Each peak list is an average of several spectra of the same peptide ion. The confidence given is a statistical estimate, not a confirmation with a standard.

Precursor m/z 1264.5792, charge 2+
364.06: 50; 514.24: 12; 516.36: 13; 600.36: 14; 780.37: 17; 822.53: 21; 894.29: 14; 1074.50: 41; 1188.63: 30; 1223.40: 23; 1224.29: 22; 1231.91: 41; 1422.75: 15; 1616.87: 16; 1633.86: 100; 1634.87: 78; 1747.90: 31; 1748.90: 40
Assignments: 364.06 = b(3)+, 780.37 = b(7)+, 822.53 = y(7)+, 894.29 = b(8)+, 1188.63 = y(11)+, 1422.75 = y(13)+, 1616.87 = y(15)-H2O+, 1748.90 = y(16)+
Best candidate: TM[+15.9949]DFLGVNPN[+0.9840]SFDGHGNYSLGLR
ID confidence: 0.70
Competing matches: TM[+15.9949]DFLGVNPNSFDGHGN[+0.9840]YSLGLR (confidence 0.15); TM[+15.9949]DFLGVN[+0.9840]PNSFDGHGNYSLGLR (confidence 0.05)
Too few site-determining ions to place the modification firmly.

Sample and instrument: Species of origin: Zea mays. Fragmentation type: HCD. The fragment scans are low resolution (about ±0.5 m/z).